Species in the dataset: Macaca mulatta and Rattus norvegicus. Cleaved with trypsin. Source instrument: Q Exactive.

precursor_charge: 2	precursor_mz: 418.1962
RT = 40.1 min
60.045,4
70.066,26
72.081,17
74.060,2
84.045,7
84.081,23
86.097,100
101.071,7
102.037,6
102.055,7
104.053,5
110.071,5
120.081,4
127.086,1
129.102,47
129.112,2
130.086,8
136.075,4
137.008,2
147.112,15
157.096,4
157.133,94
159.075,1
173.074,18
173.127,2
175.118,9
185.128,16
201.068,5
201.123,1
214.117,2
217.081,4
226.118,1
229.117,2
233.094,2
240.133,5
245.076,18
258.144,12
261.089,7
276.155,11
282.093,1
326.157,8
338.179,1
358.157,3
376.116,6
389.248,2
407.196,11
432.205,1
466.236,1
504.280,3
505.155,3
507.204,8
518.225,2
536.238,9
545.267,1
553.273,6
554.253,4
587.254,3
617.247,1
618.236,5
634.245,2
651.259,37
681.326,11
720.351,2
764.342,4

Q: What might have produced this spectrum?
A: {"ALDEMEK": 0.99}

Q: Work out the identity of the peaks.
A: Imm-E-H2O (84.045) | Imm-K-NH3 (84.081) | Imm-L/I (86.097) | Imm-E (102.055) | Imm-M (104.053) | y1-H2O (129.102) | y1-NH3 (130.086) | y1 (147.112) | a2 (157.133) | b2 (185.128) | internal-LD-CO (201.123) | internal-DE-CO (217.081) | internal-LD (229.117) | internal-EM-CO (233.094) | internal-DE (245.076) | y2-H2O (258.144) | internal-EM (261.089) | y2 (276.155) | internal-LDE (358.157) | internal-DEM (376.116) | y3 (407.196) | internal-DEME (505.155) | y4-H2O (518.225) | y4 (536.238) | y5-NH3 (634.245) | y5 (651.259) | y6 (764.342)
Further peaks fit a co-eluting peptide: SKDTVSEDTIR, charge 3, m/z 417.54; its peaks: y1 (175.118) | y3 (389.248) | b4 (432.205) | y4 (504.280) | y6 (720.351)